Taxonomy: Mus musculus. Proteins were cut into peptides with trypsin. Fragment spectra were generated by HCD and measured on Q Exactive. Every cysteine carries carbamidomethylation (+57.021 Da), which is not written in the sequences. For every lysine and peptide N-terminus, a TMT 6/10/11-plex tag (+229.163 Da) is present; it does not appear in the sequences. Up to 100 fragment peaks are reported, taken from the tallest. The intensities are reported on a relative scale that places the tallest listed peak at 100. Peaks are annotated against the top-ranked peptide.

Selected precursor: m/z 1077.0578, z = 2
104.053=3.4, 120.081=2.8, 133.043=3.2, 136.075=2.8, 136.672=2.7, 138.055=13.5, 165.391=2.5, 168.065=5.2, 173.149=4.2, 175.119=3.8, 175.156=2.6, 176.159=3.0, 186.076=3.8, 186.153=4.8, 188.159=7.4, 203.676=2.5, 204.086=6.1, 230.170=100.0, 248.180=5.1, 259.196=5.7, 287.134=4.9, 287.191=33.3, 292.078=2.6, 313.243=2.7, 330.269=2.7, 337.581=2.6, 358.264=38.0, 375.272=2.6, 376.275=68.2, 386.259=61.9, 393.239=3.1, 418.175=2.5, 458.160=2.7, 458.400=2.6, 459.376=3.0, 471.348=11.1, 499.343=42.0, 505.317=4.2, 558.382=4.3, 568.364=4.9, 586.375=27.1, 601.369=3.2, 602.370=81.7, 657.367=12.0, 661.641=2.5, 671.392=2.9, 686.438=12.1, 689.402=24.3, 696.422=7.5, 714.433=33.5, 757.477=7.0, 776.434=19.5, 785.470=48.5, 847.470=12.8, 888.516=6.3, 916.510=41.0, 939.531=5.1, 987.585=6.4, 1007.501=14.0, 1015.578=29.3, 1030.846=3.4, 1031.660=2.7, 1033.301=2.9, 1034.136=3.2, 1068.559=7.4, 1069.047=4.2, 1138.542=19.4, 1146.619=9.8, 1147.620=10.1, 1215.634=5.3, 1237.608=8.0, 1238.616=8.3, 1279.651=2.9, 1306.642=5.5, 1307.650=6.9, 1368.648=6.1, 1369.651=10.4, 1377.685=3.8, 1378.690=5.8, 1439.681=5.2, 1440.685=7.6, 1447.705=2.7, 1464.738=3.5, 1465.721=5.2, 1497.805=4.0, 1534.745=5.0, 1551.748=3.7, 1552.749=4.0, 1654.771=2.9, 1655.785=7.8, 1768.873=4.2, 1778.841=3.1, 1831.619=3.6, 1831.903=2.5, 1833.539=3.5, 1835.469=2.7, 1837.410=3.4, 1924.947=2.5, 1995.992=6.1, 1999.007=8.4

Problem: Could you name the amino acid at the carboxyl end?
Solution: K = lysine.

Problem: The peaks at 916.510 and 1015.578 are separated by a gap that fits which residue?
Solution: The peaks are 99.068 apart, matching valine (V) with residue mass 99.068.

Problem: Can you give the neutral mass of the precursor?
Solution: Neutral mass: 2152.101 Da; formula: (m/z − 1.00728) × 2.

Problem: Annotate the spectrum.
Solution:
* 230.17 = whole tag
* 602.37 = y3
* 376.28 = y1
* 386.26 = b2
* 785.47 = b6
* 499.34 = b3
* 916.51 = b7
* 358.26 = a2
* 714.43 = b5
* 287.19 = b1
* 1015.58 = b8
* 586.38 = b4
* 689.40 = y4
* 776.43 = y5
* 1138.54 = y8
* 1007.50 = y7
* 847.47 = y6
* 686.44 = a5
* 471.35 = a3
* 1147.62 = b9 M+1
* 1146.62 = b9
* 1238.62 = y9 M+1
* 1237.61 = y9
* 1440.69 = y11 M+1
* 696.42 = b5-H2O
* 757.48 = a6
* 1307.65 = b10 M+1
* 987.59 = a8
* 888.52 = a7
* 1368.65 = y10
* 1378.69 = b11 M+1
* 259.20 = a1
* 1306.64 = b10
* 1439.68 = y11
* 287.13 = internal-SQA
* 568.36 = b4-H2O
* 558.38 = a4
* 505.32 = y2
* 1552.75 = b13 M+1
* 1377.69 = b11
* 1551.75 = b13
* 104.05 = M immonium
* 133.04 = C(cam) immonium
* 1654.77 = y13
* 671.39 = y4-H2O
* 292.08 = internal-MC
* 418.18 = internal-SQAM

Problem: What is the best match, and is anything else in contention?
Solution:
* GVLSQAMVMCASSPEK	almost certain, 99%